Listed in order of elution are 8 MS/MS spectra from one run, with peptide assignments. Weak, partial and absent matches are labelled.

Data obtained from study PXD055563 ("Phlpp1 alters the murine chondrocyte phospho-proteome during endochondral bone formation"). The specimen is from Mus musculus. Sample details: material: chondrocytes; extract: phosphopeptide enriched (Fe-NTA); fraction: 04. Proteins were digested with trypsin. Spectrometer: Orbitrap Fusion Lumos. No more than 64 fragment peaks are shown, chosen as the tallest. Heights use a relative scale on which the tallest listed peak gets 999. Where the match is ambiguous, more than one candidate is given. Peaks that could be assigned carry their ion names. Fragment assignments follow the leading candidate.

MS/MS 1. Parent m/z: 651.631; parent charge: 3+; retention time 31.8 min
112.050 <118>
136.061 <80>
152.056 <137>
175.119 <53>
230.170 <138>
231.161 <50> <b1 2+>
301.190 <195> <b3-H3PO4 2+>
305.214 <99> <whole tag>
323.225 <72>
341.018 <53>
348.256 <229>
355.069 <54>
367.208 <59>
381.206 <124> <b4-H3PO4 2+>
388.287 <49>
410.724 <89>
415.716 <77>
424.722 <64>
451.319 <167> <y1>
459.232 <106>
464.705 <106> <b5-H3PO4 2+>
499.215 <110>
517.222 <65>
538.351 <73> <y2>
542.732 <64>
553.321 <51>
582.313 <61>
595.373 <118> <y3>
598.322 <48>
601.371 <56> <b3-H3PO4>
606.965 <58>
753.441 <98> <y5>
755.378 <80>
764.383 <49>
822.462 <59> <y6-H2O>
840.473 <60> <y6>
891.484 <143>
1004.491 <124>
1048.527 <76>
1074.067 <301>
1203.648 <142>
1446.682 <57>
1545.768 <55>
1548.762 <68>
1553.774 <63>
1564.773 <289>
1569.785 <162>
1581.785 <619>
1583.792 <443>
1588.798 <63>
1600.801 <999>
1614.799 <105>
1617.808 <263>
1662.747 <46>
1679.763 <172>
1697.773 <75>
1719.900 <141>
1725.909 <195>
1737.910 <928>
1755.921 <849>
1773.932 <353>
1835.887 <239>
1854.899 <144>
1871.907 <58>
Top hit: (+304.21)-RAS(+79.97)C(+57.02)S(+79.97)SSTGGSK(+304.21)
Est. probability: 0.35
Runners-up: (+304.21)-RAS(+79.97)C(+57.02)SS(+79.97)STGGSK(+304.21) 0.35; (+304.21)-RAS(+79.97)C(+57.02)SSS(+79.97)TGGSK(+304.21) 0.20
The site of the modification is ambiguous.

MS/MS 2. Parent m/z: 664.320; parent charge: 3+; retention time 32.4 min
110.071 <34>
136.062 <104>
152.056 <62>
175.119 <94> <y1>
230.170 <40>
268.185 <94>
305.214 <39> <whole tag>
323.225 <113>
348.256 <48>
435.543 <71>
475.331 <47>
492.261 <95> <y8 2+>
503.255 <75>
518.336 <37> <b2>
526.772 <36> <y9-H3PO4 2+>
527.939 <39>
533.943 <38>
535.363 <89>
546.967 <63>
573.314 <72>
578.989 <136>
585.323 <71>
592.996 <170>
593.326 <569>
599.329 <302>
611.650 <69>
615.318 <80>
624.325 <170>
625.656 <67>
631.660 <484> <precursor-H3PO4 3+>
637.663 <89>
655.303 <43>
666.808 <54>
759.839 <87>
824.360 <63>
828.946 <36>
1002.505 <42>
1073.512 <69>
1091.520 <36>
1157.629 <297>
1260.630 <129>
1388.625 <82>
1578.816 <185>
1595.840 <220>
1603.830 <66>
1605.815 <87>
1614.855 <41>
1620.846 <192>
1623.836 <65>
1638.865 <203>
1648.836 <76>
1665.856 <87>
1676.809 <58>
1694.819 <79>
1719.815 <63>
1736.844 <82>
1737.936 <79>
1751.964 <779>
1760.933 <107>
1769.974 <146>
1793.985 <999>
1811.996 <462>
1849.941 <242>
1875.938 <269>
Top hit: (+304.21)-GRS(+79.97)RS(+79.97)PQRPGWSR
Est. probability: 0.80
Runners-up: (+304.21)-GRS(+79.97)RSPQRPGWS(+79.97)R 0.05
The site of the modification is ambiguous.

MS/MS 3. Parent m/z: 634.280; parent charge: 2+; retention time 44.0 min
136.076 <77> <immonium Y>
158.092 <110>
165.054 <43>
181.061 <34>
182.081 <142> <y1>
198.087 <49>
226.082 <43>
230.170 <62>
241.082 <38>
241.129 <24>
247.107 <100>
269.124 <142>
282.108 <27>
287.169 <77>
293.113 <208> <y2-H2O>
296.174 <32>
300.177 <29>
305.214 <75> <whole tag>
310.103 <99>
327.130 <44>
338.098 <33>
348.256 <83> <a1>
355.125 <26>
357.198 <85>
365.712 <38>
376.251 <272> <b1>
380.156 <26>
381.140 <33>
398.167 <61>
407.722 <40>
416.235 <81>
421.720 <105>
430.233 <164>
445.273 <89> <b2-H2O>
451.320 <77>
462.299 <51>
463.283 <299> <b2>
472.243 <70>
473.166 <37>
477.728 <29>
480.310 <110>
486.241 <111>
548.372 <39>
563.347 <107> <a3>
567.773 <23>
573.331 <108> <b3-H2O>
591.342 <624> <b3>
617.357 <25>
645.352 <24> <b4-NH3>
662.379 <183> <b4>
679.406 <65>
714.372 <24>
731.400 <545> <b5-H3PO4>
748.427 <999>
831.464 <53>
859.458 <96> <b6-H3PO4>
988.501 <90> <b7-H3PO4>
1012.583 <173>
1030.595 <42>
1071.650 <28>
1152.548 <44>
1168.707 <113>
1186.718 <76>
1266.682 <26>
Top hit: (+304.21)-ASQAS(+79.97)QEY
Est. probability: 0.95

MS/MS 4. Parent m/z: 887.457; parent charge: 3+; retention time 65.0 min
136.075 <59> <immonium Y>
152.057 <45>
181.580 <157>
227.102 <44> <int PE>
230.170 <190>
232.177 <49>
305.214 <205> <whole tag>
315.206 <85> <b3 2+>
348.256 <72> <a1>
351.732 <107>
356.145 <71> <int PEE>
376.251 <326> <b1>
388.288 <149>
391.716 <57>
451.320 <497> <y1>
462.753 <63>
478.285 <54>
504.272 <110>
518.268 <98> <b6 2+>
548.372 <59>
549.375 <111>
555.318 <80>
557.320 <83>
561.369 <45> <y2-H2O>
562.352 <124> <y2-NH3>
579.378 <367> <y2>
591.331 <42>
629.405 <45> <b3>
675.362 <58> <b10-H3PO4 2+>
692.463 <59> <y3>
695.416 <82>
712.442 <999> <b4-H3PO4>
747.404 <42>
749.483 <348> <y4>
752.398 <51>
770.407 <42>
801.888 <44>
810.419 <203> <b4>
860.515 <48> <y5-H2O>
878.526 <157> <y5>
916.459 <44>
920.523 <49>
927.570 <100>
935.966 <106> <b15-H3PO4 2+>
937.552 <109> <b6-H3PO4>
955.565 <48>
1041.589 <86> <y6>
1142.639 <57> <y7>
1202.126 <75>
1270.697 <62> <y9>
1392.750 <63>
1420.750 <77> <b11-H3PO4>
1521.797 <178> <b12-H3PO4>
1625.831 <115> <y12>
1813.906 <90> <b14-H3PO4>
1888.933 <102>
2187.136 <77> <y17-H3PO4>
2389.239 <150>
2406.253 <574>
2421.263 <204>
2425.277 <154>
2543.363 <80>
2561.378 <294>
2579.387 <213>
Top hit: (+304.21)-APRT(+79.97)PQPEEGATYEGIQK(+304.21)
Est. probability: 0.99

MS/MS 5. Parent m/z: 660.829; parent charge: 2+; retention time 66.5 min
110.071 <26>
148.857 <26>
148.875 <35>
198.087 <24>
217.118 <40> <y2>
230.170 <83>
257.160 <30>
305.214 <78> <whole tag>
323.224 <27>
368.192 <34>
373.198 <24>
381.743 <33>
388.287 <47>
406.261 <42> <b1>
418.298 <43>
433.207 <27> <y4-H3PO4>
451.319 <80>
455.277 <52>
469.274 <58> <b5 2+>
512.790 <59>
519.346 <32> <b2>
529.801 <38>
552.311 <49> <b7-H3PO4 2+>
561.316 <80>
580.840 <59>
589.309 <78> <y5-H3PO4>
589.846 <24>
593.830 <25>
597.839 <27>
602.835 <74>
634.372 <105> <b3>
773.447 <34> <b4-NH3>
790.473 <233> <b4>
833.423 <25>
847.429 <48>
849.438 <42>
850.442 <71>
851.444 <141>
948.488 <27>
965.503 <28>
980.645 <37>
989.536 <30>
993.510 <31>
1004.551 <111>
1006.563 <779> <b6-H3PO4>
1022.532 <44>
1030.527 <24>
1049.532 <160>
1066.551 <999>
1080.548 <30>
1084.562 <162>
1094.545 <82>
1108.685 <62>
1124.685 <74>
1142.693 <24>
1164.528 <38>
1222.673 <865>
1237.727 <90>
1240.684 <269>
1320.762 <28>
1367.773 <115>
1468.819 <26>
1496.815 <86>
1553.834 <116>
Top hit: (+304.21)-TIDRFS(+79.97)PT
Est. probability: 0.90
Runners-up: (+304.21)-TIDRFSPT(+79.97) 0.05
The site of the modification is ambiguous.

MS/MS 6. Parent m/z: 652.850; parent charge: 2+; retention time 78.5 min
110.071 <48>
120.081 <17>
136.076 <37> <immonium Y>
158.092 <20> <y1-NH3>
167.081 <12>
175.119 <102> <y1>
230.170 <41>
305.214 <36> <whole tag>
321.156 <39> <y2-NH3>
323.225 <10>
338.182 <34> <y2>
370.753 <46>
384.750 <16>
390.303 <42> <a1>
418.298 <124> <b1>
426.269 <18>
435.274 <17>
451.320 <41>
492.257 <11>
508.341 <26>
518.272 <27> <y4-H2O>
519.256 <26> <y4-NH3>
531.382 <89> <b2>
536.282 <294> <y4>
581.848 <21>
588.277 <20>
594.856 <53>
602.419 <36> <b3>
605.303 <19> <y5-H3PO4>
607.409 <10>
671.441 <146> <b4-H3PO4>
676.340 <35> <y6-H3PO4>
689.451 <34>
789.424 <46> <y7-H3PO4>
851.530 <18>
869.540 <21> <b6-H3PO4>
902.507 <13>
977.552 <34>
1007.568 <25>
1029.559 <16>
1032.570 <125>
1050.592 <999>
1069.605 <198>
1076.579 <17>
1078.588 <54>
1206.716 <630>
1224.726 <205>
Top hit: (+304.21)-LLAS(+79.97)PTYR
Est. probability: 0.99

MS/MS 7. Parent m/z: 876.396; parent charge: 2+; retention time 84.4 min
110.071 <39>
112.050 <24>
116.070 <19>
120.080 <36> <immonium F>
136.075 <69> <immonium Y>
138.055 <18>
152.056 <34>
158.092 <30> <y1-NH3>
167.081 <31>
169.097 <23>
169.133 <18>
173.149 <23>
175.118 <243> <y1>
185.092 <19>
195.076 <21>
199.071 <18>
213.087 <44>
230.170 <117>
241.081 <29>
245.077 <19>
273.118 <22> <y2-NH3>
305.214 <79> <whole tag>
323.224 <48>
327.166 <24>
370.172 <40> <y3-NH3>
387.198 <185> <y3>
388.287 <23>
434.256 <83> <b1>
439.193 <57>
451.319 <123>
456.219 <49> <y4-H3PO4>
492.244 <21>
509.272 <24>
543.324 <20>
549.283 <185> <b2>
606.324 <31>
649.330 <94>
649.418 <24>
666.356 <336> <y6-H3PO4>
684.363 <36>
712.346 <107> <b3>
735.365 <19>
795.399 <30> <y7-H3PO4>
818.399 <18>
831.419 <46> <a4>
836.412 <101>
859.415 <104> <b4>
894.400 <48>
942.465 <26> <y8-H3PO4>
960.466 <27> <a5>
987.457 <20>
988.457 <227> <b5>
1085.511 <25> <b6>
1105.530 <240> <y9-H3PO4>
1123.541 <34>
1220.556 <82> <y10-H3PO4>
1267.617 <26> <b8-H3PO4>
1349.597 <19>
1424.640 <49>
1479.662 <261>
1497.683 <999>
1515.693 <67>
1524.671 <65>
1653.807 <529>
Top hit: (+304.21)-EDYFEPIS(+79.97)PDR
Est. probability: 0.99

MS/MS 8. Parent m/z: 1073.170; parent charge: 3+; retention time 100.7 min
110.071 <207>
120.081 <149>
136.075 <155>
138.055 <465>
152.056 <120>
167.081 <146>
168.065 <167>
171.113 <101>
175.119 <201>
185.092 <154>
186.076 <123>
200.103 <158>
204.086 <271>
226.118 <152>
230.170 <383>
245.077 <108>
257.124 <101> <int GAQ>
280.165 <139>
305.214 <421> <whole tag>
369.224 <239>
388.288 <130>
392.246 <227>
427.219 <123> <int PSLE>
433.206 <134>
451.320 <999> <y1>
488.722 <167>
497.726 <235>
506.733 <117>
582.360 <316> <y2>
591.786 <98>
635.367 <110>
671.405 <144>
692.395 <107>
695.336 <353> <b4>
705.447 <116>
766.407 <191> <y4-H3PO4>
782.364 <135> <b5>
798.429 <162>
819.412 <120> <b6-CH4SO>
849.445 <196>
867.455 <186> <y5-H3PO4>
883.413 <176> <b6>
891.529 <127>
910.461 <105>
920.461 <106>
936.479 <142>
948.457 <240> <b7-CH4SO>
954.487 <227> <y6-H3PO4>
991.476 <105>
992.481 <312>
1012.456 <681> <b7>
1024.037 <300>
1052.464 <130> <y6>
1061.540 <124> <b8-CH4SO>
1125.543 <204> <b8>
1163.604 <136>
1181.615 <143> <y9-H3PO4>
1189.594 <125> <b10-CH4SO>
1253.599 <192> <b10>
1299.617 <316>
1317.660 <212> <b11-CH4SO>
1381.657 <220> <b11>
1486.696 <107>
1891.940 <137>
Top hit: (+304.21)-M(+15.99)EGGSTEIGAQMPSLEGGLSTS(+79.97)DMK(+304.21)
Est. probability: 0.95